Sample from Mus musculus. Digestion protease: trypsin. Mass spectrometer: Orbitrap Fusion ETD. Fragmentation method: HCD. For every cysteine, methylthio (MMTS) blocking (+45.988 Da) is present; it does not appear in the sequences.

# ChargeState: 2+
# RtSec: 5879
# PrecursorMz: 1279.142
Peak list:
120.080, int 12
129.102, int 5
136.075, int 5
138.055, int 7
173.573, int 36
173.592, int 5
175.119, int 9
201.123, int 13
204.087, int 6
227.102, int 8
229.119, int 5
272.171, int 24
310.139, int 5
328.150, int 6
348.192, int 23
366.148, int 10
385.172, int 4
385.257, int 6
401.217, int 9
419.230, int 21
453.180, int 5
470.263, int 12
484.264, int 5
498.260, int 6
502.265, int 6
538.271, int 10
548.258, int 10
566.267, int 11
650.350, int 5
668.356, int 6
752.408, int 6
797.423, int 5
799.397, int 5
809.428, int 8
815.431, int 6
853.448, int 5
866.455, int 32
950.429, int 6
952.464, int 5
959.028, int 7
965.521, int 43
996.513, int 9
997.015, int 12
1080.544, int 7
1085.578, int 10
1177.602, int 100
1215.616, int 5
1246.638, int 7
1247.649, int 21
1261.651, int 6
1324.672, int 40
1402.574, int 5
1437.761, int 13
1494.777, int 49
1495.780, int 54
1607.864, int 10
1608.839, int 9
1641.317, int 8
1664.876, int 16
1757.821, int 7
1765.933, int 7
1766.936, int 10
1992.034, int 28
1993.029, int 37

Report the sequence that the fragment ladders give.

Neutral mass 2556.269 Da (precursor m/z 1279.142, 2+).

y series, reading in from the C-terminus, initial value water plus a proton (19.018):
y1 175.119: +156.101 = R
y2 272.171: +97.052 = P
y3 385.257: +113.086 = L/I
y? 752.408: +367.151 = an unresolved gap
y? 809.428: +57.020 = G
y? 866.455: +57.027 = G
y? 965.521: +99.066 = V
y? 1080.544: +115.023 = D
y? 1177.602: +97.058 = P
y? 1324.672: +147.070 = F
y? 1437.761: +113.089 = L/I
y? 1494.777: +57.016 = G
y? 1607.864: +113.087 = L/I
y? 1664.876: +57.012 = G
y? 1765.933: +101.057 = T
y? 1992.034: +226.101 = maybe E + P; order not shown
Interval from the last y ion to the full peptide (MH+): 565.24 = an unresolved gap

b-ion series, N-terminus onward, starting at 1.007 (a proton):
b2 201.123: +200.116 = maybe L/I + S, or T + V; order not shown
b3 348.192: +147.069 = F
b4 419.230: +71.038 = A
b5 566.267: +147.037 = M(+15.99)
b? 950.429: +384.162 = an unresolved gap

Sequence with mass gaps: [200.116]FAM[+15.9949][226.101]TGLGLFPDVGG[367.151]LPR. I and L are not distinguished.

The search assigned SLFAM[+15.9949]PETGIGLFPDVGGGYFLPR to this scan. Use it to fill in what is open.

200.116 = SL (calculated 200.116)
226.101 = PE (calculated 226.095)
367.151 = GYF (calculated 367.153)
The whole peptide comes to 2556.272 Da, against 2556.269 measured.

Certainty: secure, 99%
Fragment assignments:
| m/z | ion |
|---|---|
| 1177.602 | y11 |
| 1495.780 | y14 13C |
| 1494.777 | y14 |
| 965.521 | y9 |
| 1324.672 | y12 |
| 1993.029 | y19 13C |
| 866.455 | y8 |
| 1992.034 | y19 |
| 272.171 | y2 |
| 348.192 | b3 |
| 419.230 | b4 |
| 1664.876 | y16 |
| 201.123 | b2 |
| 1437.761 | y13 |
| 997.015 | y19^2 13C |
| 120.080 | immonium F |
| 566.267 | b5 |
| 1766.936 | y17 13C |
| 538.271 | a5 |
| 548.258 | b5-H2O |
| 366.148 | int. FAM[+15.9949] |
| 1607.864 | y15 |
| 996.513 | y19^2 |
| 401.217 | b4-H2O |
| 175.119 | y1 |
| 809.428 | y7 |
| 227.102 | int. PE |
| 1765.933 | y17 |
| 1080.544 | y10 |
| 502.265 | b5-CH4SO |
| 385.257 | y3 |
| 950.429 | b9 |
| 498.260 | int. PETGI |
| 328.150 | int. PET |
| 752.408 | y6 |
| 1215.616 | b12-H2O |
| 310.139 | int. PET-H2O |
| 136.075 | immonium Y |
| 385.172 | int. PETG |